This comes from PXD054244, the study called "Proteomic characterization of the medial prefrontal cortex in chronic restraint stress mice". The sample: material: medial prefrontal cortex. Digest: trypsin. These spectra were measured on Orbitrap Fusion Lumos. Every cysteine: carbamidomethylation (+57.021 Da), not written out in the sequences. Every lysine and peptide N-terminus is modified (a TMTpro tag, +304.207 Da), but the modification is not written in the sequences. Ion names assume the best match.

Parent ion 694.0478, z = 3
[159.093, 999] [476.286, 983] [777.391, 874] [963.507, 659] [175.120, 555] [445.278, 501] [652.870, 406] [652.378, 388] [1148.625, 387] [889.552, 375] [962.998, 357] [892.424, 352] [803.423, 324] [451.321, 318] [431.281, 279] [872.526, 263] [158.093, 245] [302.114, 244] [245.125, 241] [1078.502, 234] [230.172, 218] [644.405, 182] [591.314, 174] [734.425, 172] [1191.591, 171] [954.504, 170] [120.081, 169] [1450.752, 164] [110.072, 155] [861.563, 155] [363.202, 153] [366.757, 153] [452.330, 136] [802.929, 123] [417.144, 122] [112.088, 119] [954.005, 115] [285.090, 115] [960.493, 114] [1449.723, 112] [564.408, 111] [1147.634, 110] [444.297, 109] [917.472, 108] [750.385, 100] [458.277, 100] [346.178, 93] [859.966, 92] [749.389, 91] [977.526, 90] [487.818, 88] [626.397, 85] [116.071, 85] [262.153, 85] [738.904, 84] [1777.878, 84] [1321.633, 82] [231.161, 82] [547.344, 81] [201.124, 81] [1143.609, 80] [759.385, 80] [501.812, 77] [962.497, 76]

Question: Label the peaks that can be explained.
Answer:
175.12 y1
262.15 y2
363.20 y3
476.29 y4
591.31 y5
777.39 y6
892.42 y7
1078.50 y8
1191.59 y9
231.16 b1^2
889.55 b5
445.28 b5^2
501.81 b6^2
652.38 b8^2
802.93 b10^2
158.09 y1-NH3
245.13 y2-NH3
346.18 y3-NH3
458.28 y4-H2O
759.39 y6-H2O
644.41 b3-NH3
872.53 b5-NH3
201.12 internal-LS
302.11 internal-WD
417.14 internal-DWD
112.09 Imm-R-NH3
159.09 Imm-W

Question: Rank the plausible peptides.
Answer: RLSVEIWDWDLTSR 0.99

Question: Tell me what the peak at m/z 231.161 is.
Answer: The signal at m/z 231.161 is annotated b1^2: the first residue (R), charge 2+.